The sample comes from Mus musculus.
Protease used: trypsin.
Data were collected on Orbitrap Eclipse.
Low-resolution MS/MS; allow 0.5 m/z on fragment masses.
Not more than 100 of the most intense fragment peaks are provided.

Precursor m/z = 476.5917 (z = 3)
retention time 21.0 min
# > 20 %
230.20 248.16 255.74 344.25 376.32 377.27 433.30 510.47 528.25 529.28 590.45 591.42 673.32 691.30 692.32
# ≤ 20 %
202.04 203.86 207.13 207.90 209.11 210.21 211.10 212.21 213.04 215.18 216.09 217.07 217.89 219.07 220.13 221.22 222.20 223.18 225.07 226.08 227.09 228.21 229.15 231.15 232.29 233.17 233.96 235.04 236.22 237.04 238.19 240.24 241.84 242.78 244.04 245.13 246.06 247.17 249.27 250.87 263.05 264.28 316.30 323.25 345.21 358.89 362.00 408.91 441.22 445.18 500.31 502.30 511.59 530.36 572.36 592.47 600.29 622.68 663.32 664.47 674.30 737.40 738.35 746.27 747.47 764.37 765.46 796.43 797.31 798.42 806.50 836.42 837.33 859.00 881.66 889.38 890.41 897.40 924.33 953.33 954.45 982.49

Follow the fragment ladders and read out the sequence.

In neutral form, the 3+ precursor at m/z 476.5917 has a mass of 1426.753 Da.

We read the y series from the C-terminus, starting from water plus a proton (19.018):
y1 376.32: +357.30 = K(+229.16)
y3 590.45: +214.13 = possibly D + V, or L/I + T
y4 737.40: +146.95 = a mass that would fit F, or M(+15.99)
MH+ - last y ion: 690.36 = an unassigned stretch

b ladder, starting at 1.007 for a proton, read from the N-terminus:
b1 344.25: +343.24 = N with the terminal +229.16
b2 441.22: +96.97 = P
b3 528.25: +87.03 = S
b4 691.30: +163.05 = Y
b6 953.33: +262.03 = possibly D + F, or D + M(+15.99), or M + M, or V + Y
Subtracting water and the last b ion from MH+: 456.42 = possibly K(+229.16) + V

Across the two ladders, b 953.33 to the complement of y 590.45: 115.01 = D
Across the two ladders, b 953.33 to the complement of y 376.32: 99.12 = V

That gives [TMT6plex]-NPSY[gap 146.95]DVK[TMT6plex]; these steps do not settle the rest.

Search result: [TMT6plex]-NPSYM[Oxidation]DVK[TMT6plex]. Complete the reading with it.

146.95: M[Oxidation], 147.035 by calculation
The peptide's calculated mass is 1426.753 Da.

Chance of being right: 99%
Peak labels: 376.32: y1+ +K[TMT6plex] | 590.45: y3+ +DV | 737.40: y4+ +M[Oxidation] | 344.25: b1+ +[TMT6plex]-N | 441.22: b2+ +P | 528.25: b3+ +S | 691.30: b4+ +Y | 953.33: b6+ +M[Oxidation]D | 572.36: y3-H2O+ | 673.32: b4-H2O+ | 316.30: a1+ | 500.31: a3+ | 377.27: y1+ isotope | 529.28: b3+ isotope | 591.42: y3+ isotope | 674.30: b4-H2O+ isotope | 954.45: b6+ isotope